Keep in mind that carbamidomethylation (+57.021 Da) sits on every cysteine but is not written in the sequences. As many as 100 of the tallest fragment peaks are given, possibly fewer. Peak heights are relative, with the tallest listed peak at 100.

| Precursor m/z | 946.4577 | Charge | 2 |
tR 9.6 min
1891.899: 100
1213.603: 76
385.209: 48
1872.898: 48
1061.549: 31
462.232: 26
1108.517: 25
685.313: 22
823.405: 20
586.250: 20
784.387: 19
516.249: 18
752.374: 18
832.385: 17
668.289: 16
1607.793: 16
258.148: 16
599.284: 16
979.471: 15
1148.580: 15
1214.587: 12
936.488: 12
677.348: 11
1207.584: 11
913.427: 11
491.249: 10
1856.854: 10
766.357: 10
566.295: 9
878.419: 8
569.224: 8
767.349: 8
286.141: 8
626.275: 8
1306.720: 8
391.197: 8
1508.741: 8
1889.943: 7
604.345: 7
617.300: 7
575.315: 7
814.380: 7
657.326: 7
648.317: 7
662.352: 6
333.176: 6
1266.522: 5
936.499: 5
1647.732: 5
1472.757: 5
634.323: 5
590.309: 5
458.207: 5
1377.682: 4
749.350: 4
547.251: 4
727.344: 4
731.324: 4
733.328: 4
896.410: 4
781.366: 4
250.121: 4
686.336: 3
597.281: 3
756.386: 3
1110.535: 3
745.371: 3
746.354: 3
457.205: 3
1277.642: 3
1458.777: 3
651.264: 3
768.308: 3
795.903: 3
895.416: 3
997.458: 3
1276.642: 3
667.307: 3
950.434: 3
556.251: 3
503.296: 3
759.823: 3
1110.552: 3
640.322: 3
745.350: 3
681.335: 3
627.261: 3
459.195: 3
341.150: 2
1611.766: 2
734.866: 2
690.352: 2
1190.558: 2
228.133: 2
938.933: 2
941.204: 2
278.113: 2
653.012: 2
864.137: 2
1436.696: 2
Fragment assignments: 228.133 is b2+, 457.205 is b4+, 462.232 is y4+, 569.224 is b5-NH3+, 575.315 is y5+, 586.250 is b5+, 657.326 is a6+, 662.352 is y6+, 667.307 is b6-H2O+, 668.289 is b6-NH3+, 685.313 is b6+, 756.386 is a7+, 784.387 is b7+, 878.419 is y8+, 895.416 is b8-H2O+, 896.410 is b8-NH3+, 913.427 is b8+, 979.471 is y9+, 997.458 is b9-NH3+, 1108.517 is y10+, 1190.558 is y11-NH3+, 1207.584 is y11+, 1647.732 is y15-NH3+, 1891.899 is p+
Best hit: NLDNEVVETESSISNNK [very high, 99%]
Mods: none; Explained intensity: 34%; Backbone bonds with an ion: 10 of 16; Protein: Regulatory protein SWI4 (SWI4, P25302); Position in protein: 893-909; Organism: Saccharomyces cerevisiae; Neutral mass: 1890.901 Da; Order not shown by the fragments: N1-L2, D3-N4, E10-S11, S14-K17

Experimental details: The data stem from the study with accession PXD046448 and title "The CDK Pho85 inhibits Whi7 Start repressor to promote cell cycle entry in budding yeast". The sample analysed here came from Saccharomyces cerevisiae. Phosphoproteomics of budding yeast comparing wild-type and pho85 deletion cells expressing GAL1-driven WHI7-HA induced with beta-estradiol. Whi7 was immunoprecipitated and phosphopeptides were enriched to find Pho85-dependent phosphorylation. Recorded for this sample: genotype: wild type. Proteins were digested with trypsin.